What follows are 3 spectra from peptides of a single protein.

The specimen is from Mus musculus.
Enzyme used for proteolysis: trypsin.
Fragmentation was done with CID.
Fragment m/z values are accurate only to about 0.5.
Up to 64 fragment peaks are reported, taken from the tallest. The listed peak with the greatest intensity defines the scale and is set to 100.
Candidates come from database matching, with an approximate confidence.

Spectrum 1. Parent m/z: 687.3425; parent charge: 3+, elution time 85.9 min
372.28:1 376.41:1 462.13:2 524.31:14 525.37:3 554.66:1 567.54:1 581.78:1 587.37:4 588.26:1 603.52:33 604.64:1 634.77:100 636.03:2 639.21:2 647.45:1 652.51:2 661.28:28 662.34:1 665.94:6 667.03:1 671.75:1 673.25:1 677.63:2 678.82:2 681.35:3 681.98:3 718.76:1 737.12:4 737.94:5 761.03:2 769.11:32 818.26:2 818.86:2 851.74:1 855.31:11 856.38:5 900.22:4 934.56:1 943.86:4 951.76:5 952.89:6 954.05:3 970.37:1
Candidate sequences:
1. [+229.1629]-ELDRFSLDSEDVYSR (near certain)
Peaks accounted for: 524.31 (y4) | 855.31 (y7) | 587.37 (b3) | 603.52 (b8(2+)) | 769.11 (b11(2+)) | 900.22 (b13(2+)) | 525.37 (y4 isotope) | 588.26 (b3 isotope) | 856.38 (y7 isotope)

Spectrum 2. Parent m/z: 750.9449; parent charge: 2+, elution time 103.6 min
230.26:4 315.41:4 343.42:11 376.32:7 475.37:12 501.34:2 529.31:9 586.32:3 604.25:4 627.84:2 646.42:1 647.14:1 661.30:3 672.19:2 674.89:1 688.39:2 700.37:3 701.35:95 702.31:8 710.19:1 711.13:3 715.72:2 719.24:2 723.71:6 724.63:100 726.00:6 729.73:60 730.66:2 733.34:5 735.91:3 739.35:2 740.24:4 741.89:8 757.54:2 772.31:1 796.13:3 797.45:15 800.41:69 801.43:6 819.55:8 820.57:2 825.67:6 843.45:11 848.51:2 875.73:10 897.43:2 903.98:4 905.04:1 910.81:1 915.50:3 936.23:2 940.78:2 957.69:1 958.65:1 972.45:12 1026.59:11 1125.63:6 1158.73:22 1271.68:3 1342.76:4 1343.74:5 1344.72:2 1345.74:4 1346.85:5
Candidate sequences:
1. [+229.1629]-LWGDVPEVK[+229.1629] (near certain)
Peaks accounted for: 376.32 (y1) | 475.37 (y2) | 604.25 (y3) | 915.50 (y6) | 972.45 (y7) | 1158.73 (y8) | 343.42 (b1) | 529.31 (b2) | 1026.59 (b7) | 1125.63 (b8) | 315.41 (a1) | 701.35 (y4 or b4) | 800.41 (y5 or b5) | 741.89 (prec-H2O(2+))

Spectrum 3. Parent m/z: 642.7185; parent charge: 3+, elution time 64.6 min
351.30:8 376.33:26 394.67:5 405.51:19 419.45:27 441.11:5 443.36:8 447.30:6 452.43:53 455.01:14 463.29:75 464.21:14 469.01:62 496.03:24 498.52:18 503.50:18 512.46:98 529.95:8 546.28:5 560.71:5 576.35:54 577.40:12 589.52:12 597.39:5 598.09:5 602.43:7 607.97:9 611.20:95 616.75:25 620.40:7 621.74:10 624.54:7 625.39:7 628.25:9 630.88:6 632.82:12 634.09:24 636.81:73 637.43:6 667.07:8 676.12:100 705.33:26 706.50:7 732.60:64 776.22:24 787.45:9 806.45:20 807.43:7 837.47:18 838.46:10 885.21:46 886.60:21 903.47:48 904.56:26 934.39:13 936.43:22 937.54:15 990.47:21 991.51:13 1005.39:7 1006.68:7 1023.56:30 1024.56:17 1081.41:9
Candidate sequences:
1. [+229.1629]-RAPSPVVSPTELSK[+229.1629] (near certain)
Peaks accounted for: 376.33 (y1) | 463.29 (y2) | 576.35 (y3) | 705.33 (y4) | 806.45 (y5) | 903.47 (y6) | 452.43 (y6(2+)) | 990.47 (y7) | 496.03 (y7(2+)) | 837.47 (b6) | 419.45 (b6(2+)) | 469.01 (b7(2+)) | 1023.56 (b8) | 512.46 (b8(2+)) | 560.71 (b9(2+)) | 611.20 (b10(2+)) | 676.12 (b11(2+)) | 732.60 (b12(2+)) | 776.22 (b13(2+)) | 503.50 (b8-H2O(2+)) | 602.43 (b10-H2O(2+)) | 636.81 (prec-H2O(3+)) | 464.21 (y2 isotope) | 577.40 (y3 isotope) | 706.50 (y4 isotope) | 807.43 (y5 isotope) | 838.46 (b6 isotope) | 904.56 (y6 isotope) | 991.51 (y7 isotope) | 1024.56 (b8 isotope)

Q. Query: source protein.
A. SH3 and multiple ankyrin repeat domains protein 2 (Shank2, Q80Z38).

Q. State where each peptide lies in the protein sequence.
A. ELDRFSLDSEDVYSR (581-595), LWGDVPEVK (1229-1237), RAPSPVVSPTELSK (1331-1344).

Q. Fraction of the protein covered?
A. They cover 38 of 1476 residues (3%).